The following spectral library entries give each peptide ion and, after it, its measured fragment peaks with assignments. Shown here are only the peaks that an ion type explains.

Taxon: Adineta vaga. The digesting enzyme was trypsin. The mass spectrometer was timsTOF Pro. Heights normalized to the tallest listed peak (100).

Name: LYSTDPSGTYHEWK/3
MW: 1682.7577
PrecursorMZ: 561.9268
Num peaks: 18
249.159 27 a2
333.193 26 y2
462.236 8 y3
599.299 29 y4
643.290 15 internal PSGTYH
651.789 9 y11-H2O++
762.354 30 y5
785.842 19 y13++
863.403 12 y6
920.429 100 y7
1007.459 63 y8
1086.502 15 y9-H2O
1104.511 34 y9
1105.514 37 y9 isotope
1219.546 63 y10
1320.590 26 y11
1389.621 12 y12-H2O
1407.628 47 y12
Certainty: 99%

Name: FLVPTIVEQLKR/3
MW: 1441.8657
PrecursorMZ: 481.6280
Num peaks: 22
215.140 2 internal TI
233.166 13 a2
261.160 14 b2
294.182 9 internal PTI-H2O
312.191 5 internal PTI
411.260 3 internal LVPT
416.299 5 y3
443.278 2 y7++
533.321 2 y9-H2O++
533.815 3 y9-NH3++
540.304 2 internal PTIVE
544.360 20 y4
656.374 5 y5-NH3
673.400 65 y5
755.441 13 y6-NH3
772.468 100 y6
868.528 6 y7-NH3
885.553 57 y7
968.586 7 y8-H2O
986.600 63 y8
1083.653 67 y9
1182.718 10 y10
Certainty: 99%

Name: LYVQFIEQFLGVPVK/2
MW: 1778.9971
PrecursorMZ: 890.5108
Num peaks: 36
228.136 8 internal VQ
249.160 25 a2
276.135 6 internal QF
277.155 45 b2
343.235 100 y3
375.203 15 internal VQF
376.224 26 b3
389.219 8 internal QFI
391.198 14 internal YVQ
442.302 15 y4
476.288 6 a4
488.287 9 internal VQFI
499.324 52 y5
504.283 26 b4
518.260 10 internal QFIE
538.267 10 internal YVQF
612.409 30 y6
623.355 15 a5
651.351 46 b5
736.437 7 a6
759.477 33 y7
764.434 20 b6
887.536 40 y8
998.563 7 y9-H2O
1016.577 94 y9
1021.535 11 b8
1129.662 67 y10
1168.604 14 b9
1276.730 63 y11
1281.686 6 b10
1338.710 9 b11
1386.779 31 y12-H2O
1404.789 51 y12
1486.834 6 y13-NH3
1503.859 25 y13
1779.997 9 parent
Certainty: 99%

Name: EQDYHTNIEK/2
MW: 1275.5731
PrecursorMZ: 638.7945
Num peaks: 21
258.145 5 y2-H2O
355.124 8 b3-H2O
373.136 5 b3
466.240 3 internal HTNI
503.283 5 y4
536.191 5 b4
574.273 4 y9++
604.333 18 y5
630.276 9 parent-NH3++
655.252 10 b5-H2O
741.386 11 y6
774.300 6 b6
870.336 12 b7-H2O
888.348 11 b7
904.446 3 y7
1001.434 4 b8
1019.482 7 y8
1113.467 3 b9-NH3
1130.471 3 b9
1130.520 7 y9-NH3
1276.583 100 parent
Certainty: 99%

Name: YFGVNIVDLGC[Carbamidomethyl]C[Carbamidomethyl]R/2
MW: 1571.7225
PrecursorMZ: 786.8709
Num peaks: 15
283.145 15 a2
311.137 27 b2
368.164 48 b3
552.201 22 y4
564.246 25 b5-NH3
665.286 40 y5
676.357 11 b6-H2O
677.336 17 b6-NH3
694.354 34 b6
777.862 20 parent-H2O++
780.310 59 y6
879.383 100 y7
992.472 32 y8
1106.515 38 y9
1262.598 19 y11
Certainty: 99%